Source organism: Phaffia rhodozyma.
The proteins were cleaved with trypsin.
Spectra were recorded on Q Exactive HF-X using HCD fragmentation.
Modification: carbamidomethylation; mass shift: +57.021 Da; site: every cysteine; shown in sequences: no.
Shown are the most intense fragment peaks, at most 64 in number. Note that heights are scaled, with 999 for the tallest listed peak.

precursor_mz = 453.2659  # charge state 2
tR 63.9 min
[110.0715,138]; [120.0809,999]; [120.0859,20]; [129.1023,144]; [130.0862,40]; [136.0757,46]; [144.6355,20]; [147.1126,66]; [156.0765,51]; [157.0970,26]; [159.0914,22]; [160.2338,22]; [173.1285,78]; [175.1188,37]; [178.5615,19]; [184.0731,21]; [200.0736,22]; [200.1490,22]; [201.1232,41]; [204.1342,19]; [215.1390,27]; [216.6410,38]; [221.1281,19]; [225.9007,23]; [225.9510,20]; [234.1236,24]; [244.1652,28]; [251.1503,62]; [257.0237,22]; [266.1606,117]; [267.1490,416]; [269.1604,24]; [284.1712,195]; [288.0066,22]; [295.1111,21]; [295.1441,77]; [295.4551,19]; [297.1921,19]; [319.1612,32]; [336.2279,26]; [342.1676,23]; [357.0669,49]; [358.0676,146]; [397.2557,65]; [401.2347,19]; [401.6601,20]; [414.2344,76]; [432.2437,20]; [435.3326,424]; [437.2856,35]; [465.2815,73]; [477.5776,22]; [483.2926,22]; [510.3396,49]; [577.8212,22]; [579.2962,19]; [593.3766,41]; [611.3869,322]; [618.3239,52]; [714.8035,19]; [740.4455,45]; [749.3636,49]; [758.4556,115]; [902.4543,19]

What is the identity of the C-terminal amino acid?
K, lysine.

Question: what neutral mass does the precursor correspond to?
Neutral mass: 904.517 Da; formula: (m/z − 1.00728) × 2.

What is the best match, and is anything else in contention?
FFTLLHK [secure, 99%]

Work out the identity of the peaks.
110.0715 immonium H; 120.0809 immonium F; 129.1023 y1-H2O; 130.0862 y1-NH3; 147.1126 y1; 215.1390 int. TL; 251.1503 int. LH; 266.1606 y2-H2O; 267.1490 a2; 284.1712 y2; 295.1441 b2; 297.1921 y5-H2O²⁺; 397.2557 y3; 465.2815 int. TLLH; 510.3396 y4; 593.3766 y5-H2O; 611.3869 y5; 740.4455 y6-H2O; 758.4556 y6